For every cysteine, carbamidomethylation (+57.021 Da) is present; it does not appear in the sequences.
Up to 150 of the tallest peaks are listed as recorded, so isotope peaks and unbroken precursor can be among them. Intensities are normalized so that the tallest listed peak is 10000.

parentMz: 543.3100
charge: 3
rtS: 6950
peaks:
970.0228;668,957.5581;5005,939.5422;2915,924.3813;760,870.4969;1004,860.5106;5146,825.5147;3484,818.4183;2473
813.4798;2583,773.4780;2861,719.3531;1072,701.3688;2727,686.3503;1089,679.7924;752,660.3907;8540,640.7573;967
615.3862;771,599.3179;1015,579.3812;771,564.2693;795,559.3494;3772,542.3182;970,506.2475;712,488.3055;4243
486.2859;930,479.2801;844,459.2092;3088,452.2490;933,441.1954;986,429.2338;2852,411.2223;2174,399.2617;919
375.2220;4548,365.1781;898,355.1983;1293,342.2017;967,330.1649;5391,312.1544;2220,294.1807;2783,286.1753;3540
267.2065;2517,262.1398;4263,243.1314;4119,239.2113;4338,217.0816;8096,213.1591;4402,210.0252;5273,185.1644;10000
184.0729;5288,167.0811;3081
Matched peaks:
185.1644,a2
213.1591,b2
217.0816,int SE
243.1314,int EL
262.1398,y2
286.1753,int LTA
312.1544,int ISE-H2O
330.1649,int ISE
342.2017,int LLD
375.2220,y3
399.2617,int LTAL
411.2223,b4-H2O
429.2338,b4
459.2092,int SELE
479.2801,y9 2+
488.3055,y4
559.3494,y5
660.3907,y6
773.4780,y7
860.5106,y8
939.5422,y9-H2O
957.5581,y9
Ranking:
#1 VISELEPSLTALLDK - very strong, 99%
Mass error: +0.1 ppm
Explained intensity: 64%
Bond coverage: 10 of 14
Observed mass: 1626.908 Da

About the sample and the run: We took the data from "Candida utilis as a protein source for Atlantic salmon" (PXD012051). The sample analysed here came from Salmo salar. Conditions of this sample: material: blood plasma. Cleavage enzyme: trypsin. Mass spectrometer used: Q Exactive.